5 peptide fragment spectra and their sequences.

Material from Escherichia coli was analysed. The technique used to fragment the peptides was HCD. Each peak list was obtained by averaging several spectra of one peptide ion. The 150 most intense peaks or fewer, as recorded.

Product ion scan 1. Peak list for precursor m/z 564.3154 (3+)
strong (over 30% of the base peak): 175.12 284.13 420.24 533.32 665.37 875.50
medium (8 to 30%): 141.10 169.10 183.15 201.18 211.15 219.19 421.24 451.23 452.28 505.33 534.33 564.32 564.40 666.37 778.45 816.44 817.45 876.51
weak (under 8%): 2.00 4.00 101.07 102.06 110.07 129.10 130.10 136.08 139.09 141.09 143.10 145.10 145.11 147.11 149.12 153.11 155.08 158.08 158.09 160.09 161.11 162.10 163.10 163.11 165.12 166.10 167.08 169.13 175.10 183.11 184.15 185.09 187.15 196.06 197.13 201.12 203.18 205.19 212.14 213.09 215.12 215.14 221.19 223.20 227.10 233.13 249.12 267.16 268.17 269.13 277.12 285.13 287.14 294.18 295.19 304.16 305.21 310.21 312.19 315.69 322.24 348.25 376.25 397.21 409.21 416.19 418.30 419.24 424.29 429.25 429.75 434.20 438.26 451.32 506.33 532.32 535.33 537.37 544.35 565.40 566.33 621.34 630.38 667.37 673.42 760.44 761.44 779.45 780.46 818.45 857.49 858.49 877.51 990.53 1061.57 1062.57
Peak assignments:
- y1 +R, 175.12
- y2 +E, 304.16
- y3 +F, 451.23
- y5 +TL, 665.37
- y6 +L, 778.45
- y7 +P, 875.50
- y7(2+), 438.26
- y8 +D, 990.53
- y9 +A, 1061.57
- b1 +[iTRAQ8plex]-D, 420.24
- b2 +L, 533.32
- b3 +P, 630.38
- b5 +AD, 816.44
- y1-17, 158.09
- y2-17, 287.14
- y3-17, 434.20
- y6-18, 760.44
- y7-18, 857.49
- y7-18(2+), 429.25
- a2, 505.33
- p(3+), 564.32
- int(PA-28), 141.10
- int(PA), 169.10
- int(LP-28), 183.15
- int(DP-28), 185.09
- int(LT-28), 187.15
- int(LT-18), 197.13
- int(LP), 211.15
- int(DP), 213.09
- int(LT), 215.14
- int(FE-28), 249.12
- int(FE), 277.12
- int(PAD), 284.13
- int(PLT-18), 294.18
- int(PLT), 312.19
- int(LPAD), 397.21
- imm(E), 102.06
- intact tag, 305.21
- int(LP-28) iso1, 184.15
- int(PAD) iso1, 285.13
- int(PLT-18) iso1, 295.19
- b1 iso1, 421.24
- y7-18(2+) iso1, 429.75
- a2 iso1, 506.33
- b2 iso1, 534.33
- b2 iso2, 535.33
- y5 iso1, 666.37
- y5 iso2, 667.37
- y6-18 iso1, 761.44
- y6 iso1, 779.45
- y6 iso2, 780.46
- b5 iso1, 817.45
- b5 iso2, 818.45
- y7-18 iso1, 858.49
- y7 iso1, 876.51
- y7 iso2, 877.51
- y9 iso1, 1062.57
Peptide candidates:
1) [iTRAQ8plex]-DLPADPLTLFER (99%)
PTMs: an iTRAQ 8-plex tag on the N-terminus

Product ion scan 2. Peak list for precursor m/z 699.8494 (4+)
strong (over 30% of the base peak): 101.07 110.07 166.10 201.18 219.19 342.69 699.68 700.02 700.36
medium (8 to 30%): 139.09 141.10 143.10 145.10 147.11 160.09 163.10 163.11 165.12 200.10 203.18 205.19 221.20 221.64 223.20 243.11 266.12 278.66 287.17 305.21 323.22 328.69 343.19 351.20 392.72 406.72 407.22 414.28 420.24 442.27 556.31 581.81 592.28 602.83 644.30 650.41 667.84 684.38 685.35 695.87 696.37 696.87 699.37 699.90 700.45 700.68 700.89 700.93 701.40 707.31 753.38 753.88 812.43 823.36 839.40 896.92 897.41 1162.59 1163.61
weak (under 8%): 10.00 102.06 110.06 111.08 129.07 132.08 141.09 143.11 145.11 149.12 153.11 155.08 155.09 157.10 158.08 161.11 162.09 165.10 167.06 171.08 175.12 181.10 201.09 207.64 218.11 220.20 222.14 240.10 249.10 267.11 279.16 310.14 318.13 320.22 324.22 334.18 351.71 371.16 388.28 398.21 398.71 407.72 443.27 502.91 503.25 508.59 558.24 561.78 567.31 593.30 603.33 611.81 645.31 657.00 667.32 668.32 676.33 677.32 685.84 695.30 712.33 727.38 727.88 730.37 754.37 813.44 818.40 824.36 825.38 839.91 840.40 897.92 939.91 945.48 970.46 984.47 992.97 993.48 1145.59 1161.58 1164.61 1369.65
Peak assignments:
- y2 +QA, 218.11
- y3 +K[iTRAQ8plex], 650.41
- y8, 1162.59
- y8(2+), 581.81
- y15(2+), 992.97
- b1 +[iTRAQ8plex]-H, 442.27
- b1(2+), 221.64
- b2 +N, 556.31
- b2(2+), 278.66
- b3 +Q, 684.38
- b3(2+), 342.69
- b4 +Q, 812.43
- b4(2+), 406.72
- b9, 1369.65
- b9(2+), 685.35
- b10(2+) +H, 753.88
- b10(3+), 502.91
- y2-18, 200.10
- y2-17, 201.09
- y8-17, 1145.59
- y15-17(2+), 984.47
- b3-17(2+), 334.18
- b4-17(2+), 398.21
- b7-17(2+), 561.78
- b8-18(2+), 611.81
- b9-18(2+), 676.33
- a1, 414.28
- int(NQQ), 371.16
- int(PTETE), 558.24
- int(PTETEH), 695.30
- int(PGNEDK[iTRAQ8plex]), 945.48
- imm(Q), 101.07
- imm(E), 102.06
- imm(H), 110.07
- intact tag, 305.21
- imm(H) iso1, 111.08
- b1(2+) iso1, 222.14
- b2(2+) iso1, 279.16
- b3(2+) iso1, 343.19
- b4-17(2+) iso1, 398.71
- b4(2+) iso1, 407.22
- b4(2+) iso2, 407.72
- b1 iso1, 443.27
- b10(3+) iso1, 503.25
- b9(2+) iso1, 685.84
- b10(2+) iso1, 754.37
- b4 iso1, 813.44
- y15(2+) iso1, 993.48
- y8 iso1, 1163.61
- y8 iso2, 1164.61
Peptide candidates:
1) [iTRAQ8plex]-HNQQPTETEHQPGNEDK[iTRAQ8plex]QA (99%)
PTMs: an iTRAQ 8-plex tag on the N-terminus and an iTRAQ 8-plex tag on K17

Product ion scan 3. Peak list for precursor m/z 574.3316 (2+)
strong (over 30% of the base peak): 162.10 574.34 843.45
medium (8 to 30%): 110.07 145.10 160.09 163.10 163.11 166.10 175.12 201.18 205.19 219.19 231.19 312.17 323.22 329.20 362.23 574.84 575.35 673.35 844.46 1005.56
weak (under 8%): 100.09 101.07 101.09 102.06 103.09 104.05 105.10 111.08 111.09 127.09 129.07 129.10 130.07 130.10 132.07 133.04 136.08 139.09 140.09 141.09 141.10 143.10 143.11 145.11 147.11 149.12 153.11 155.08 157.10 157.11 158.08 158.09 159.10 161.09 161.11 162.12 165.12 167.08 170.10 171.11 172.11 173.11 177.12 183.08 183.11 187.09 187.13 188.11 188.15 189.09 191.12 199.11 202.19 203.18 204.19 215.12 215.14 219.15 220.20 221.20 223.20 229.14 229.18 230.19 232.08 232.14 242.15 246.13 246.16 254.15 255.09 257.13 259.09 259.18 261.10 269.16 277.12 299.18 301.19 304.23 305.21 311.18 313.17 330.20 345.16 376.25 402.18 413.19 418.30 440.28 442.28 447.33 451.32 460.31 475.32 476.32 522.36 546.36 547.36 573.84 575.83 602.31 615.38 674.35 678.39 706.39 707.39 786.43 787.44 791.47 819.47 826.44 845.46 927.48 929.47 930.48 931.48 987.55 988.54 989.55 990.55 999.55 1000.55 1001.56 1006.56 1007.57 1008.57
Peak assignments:
- y1 +R, 175.12
- y2 +G, 232.14
- y3 +P, 329.20
- y4 +I, 442.28
- y5 +C[Carbamidomethyl], 602.31
- y6 +A, 673.35
- y7 +I, 786.43
- b1 +[iTRAQ8plex]-G, 362.23
- b2 +I, 475.32
- b3 +A, 546.36
- b4 +C[Carbamidomethyl], 706.39
- b5 +I, 819.47
- y1-18, 157.11
- y1-17, 158.09
- y2-17, 215.12
- y3-17, 312.17
- a2, 447.33
- a4, 678.39
- a5, 791.47
- p(2+), 574.34
- imm(C(cam)), 133.04
- intact tag, 305.21
- y3-17 iso1, 313.17
- y3 iso1, 330.20
- b2 iso1, 476.32
- b3 iso1, 547.36
- p(2+) iso1, 574.84
- y6 iso1, 674.35
- b4 iso1, 707.39
- y7 iso1, 787.44
Peptide candidates:
1) [iTRAQ8plex]-GIAC[Carbamidomethyl]IPGR (99%)
PTMs: an iTRAQ 8-plex tag on the N-terminus and carbamidomethylation on C4

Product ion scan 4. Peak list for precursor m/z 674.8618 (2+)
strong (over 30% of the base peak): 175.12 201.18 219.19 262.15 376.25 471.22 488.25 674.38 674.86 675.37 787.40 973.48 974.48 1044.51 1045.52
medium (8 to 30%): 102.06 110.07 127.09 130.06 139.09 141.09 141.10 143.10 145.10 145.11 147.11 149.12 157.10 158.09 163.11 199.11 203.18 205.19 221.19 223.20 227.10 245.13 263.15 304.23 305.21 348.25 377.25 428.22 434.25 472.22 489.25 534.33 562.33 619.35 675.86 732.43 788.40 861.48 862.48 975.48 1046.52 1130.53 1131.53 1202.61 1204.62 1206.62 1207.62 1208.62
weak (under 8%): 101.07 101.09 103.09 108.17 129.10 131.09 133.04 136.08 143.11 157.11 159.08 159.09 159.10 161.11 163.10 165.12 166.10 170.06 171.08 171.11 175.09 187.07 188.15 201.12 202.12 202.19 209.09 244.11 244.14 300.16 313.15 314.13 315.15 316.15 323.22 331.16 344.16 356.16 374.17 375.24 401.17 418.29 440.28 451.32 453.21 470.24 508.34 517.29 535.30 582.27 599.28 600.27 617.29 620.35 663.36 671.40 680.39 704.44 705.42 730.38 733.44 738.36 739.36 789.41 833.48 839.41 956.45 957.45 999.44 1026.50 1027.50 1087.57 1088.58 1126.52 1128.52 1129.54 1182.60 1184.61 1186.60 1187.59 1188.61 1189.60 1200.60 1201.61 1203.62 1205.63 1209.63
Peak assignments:
- y1 +R, 175.12
- y2 +S, 262.15
- y4 +PE, 488.25
- y5 +E, 617.29
- y6 +L, 730.38
- y7 +G, 787.40
- y8 +W, 973.48
- b1 +[iTRAQ8plex]-A, 376.25
- b2 +W, 562.33
- b3 +G, 619.35
- b4 +L, 732.43
- b5 +E, 861.48
- b7 +PE, 1087.57
- y1-18, 157.11
- y1-17, 158.09
- y2-18, 244.14
- y2-17, 245.13
- y3-17, 374.17
- y4-18, 470.24
- y4-17, 471.22
- y5-18, 599.28
- y5-17, 600.27
- y8-17, 956.45
- a1, 348.25
- a2, 534.33
- a4, 704.44
- a5, 833.48
- p(2+), 674.86
- int(GL), 171.11
- int(EP-28), 199.11
- int(EP-18), 209.09
- int(EP), 227.10
- int(WG), 244.11
- int(GLE), 300.16
- int(PES), 314.13
- imm(E), 102.06
- imm(W), 159.09
- intact tag, 305.21
- y2 iso1, 263.15
- b1 iso1, 377.25
- y4-17 iso1, 472.22
- y4 iso1, 489.25
- b3 iso1, 620.35
- p(2+) iso1, 675.37
- p(2+) iso2, 675.86
- b4 iso1, 733.44
- y7 iso1, 788.40
- y7 iso2, 789.41
- b5 iso1, 862.48
- y8-17 iso1, 957.45
- y8 iso1, 974.48
- y8 iso2, 975.48
- b7 iso1, 1088.58
Peptide candidates:
1) [iTRAQ8plex]-AWGLEPESR (99%)
PTMs: an iTRAQ 8-plex tag on the N-terminus

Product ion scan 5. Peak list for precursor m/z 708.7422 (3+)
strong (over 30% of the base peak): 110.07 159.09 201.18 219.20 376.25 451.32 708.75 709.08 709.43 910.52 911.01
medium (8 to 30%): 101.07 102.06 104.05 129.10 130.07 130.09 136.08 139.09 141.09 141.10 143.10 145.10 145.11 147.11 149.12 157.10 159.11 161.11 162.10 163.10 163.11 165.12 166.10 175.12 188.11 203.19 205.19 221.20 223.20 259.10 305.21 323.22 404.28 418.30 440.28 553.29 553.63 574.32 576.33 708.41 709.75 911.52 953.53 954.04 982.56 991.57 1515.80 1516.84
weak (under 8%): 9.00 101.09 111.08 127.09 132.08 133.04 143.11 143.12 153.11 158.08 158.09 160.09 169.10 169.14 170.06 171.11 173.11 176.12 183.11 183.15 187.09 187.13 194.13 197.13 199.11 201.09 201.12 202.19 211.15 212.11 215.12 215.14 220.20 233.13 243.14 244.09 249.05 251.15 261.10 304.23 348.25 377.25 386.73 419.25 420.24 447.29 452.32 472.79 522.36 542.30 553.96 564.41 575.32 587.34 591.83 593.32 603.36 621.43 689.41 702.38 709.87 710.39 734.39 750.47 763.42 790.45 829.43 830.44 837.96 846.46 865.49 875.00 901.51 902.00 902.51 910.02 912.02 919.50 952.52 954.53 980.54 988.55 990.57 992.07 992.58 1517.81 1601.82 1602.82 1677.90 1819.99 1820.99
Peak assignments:
- y1 +K[iTRAQ8plex], 451.32
- y2 +L, 564.41
- y3 +G, 621.43
- y4 +E, 750.47
- y5 +D, 865.49
- y8(2+) +ALR, 603.36
- y12, 1677.90
- y13(2+) +A, 875.00
- b1 +[iTRAQ8plex]-A, 376.25
- b2 +A, 447.29
- b3 +E, 576.33
- b4 +L, 689.41
- b5 +T, 790.45
- b6 +E, 919.50
- b7 +A, 990.57
- y12-18(2+), 830.44
- b6-18, 901.51
- a1, 348.25
- p(3+), 708.75
- imm(E), 102.06
- intact tag, 305.21
- b1 iso1, 377.25
- y1 iso1, 452.32
- p(3+) iso1, 709.08
- p(3+) iso2, 709.43
- p(3+) iso3, 709.75
- b6-18 iso1, 902.51
Peptide candidates:
1) [iTRAQ8plex]-AAELTEALRDEGLK[iTRAQ8plex] (90%)
PTMs: an iTRAQ 8-plex tag on the N-terminus and an iTRAQ 8-plex tag on K14